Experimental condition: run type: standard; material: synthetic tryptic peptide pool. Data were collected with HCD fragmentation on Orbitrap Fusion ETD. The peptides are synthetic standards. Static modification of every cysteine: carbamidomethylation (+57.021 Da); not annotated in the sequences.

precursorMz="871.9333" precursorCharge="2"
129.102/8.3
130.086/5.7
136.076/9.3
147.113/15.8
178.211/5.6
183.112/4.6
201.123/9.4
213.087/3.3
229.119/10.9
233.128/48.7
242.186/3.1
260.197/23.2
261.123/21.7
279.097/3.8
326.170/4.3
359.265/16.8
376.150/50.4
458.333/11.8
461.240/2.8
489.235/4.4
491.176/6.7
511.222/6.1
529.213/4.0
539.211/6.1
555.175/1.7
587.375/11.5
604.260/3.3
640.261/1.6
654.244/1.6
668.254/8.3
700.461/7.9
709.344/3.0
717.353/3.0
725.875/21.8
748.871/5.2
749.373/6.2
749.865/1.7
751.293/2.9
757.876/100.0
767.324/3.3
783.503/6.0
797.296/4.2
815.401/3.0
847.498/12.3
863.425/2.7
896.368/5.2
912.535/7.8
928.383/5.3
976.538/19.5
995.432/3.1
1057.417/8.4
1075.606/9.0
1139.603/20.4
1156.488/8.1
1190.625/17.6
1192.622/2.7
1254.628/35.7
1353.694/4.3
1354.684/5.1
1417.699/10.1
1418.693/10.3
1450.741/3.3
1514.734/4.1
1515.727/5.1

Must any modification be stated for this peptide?
Yes, modified as follows: oxidation on M8.

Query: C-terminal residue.
K, that is, lysine.

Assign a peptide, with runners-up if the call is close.
LDPYDYEM[+15.9949]IEVVLK 0.99

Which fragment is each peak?
| m/z | ion |
|---|---|
| 129.102 | y1-18 |
| 130.086 | y1-17 |
| 136.076 | Imm-Y |
| 147.113 | y1 |
| 201.123 | a2 |
| 213.087 | int(DP) |
| 229.119 | b2 |
| 233.128 | int(PY-28) |
| 242.186 | y2-18 |
| 260.197 | y2 |
| 261.123 | int(PY) |
| 279.097 | int(YD) |
| 326.170 | b3 |
| 359.265 | y3 |
| 376.150 | int(DPY) |
| 458.333 | y4 |
| 461.240 | a4 |
| 489.235 | b4 |
| 491.176 | int(DPYD) |
| 539.211 | int(PYDY) |
| 555.175 | int(DYEM[+15.9949]) |
| 587.375 | y5 |
| 604.260 | b5 |
| 668.254 | int(PYDYE) |
| 700.461 | y6 |
| 709.344 | y11^2 |
| 725.875 | y12-64^2 |
| 748.871 | y12-18^2 |
| 749.373 | y12-18^2 iso1 |
| 749.865 | y12-18^2 iso2 |
| 757.876 | y12^2 |
| 767.324 | b6 |
| 783.503 | y7-64 |
| 847.498 | y7 |
| 863.425 | precursor-17^2 |
| 896.368 | b7 |
| 912.535 | y8-64 |
| 976.538 | y8 |
| 1075.606 | y9-64 |
| 1139.603 | y9 |
| 1156.488 | b9 |
| 1190.625 | y10-64 |
| 1254.628 | y10 |
| 1353.694 | y11-64 |
| 1354.684 | y11-64 iso1 |
| 1417.699 | y11 |
| 1418.693 | y11 iso1 |
| 1450.741 | y12-64 |
| 1514.734 | y12 |
| 1515.727 | y12 iso1 |

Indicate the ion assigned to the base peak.
The peak at m/z 757.876 comes from y12^2, that is, the last 12 residues (PYDYEMIEVVLK), charge 2+.